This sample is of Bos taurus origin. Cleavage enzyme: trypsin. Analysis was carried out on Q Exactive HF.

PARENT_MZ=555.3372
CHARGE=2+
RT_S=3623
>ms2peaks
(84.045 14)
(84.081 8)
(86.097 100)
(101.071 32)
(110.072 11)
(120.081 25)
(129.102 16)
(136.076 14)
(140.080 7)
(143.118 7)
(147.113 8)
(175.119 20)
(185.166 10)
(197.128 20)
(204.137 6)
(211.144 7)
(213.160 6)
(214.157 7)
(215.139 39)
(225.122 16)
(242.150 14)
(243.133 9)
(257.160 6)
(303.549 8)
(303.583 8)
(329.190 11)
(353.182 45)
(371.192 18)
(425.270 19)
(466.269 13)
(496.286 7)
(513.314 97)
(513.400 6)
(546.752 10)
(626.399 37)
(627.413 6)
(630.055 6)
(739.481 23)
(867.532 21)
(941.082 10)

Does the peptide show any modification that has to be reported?
No reportable modification.

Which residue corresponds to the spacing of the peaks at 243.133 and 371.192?
The gap amounts to 128.059; the matching residue is glutamine (Q) at residue mass 128.059.

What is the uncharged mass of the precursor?
By the relation M = (m/z − 1.00728) × 2, M is 1108.660 Da.

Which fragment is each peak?
175.119 -> y_1, 513.314 -> y_4, 257.160 -> y_4²⁺, 626.399 -> y_5, 739.481 -> y_6, 867.532 -> y_7, 243.133 -> b_2, 371.192 -> b_3, 496.286 -> y_4-NH3, 225.122 -> b_2-H2O, 353.182 -> b_3-H2O, 466.269 -> b_4-H2O, 215.139 -> a_2, 211.144 -> internal IP, 214.157 -> internal IQ-CO, 242.150 -> internal IQ, 84.045 -> E-H2O immonium, 86.097 -> L/I immonium, 101.071 -> Q immonium

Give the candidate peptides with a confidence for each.
EIQIIPLQR
Confidence: 0.99
Runners-up: none

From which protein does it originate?
Inositol monophosphatase 1 (IMPA1, P20456), residues 265 to 273.

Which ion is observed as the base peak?
mz=86.097; ion=L/I immonium; description=the immonium ion of leucine or isoleucine

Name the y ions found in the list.
y1, y4, y5, y6 and y7.

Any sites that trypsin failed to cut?
Count: 0.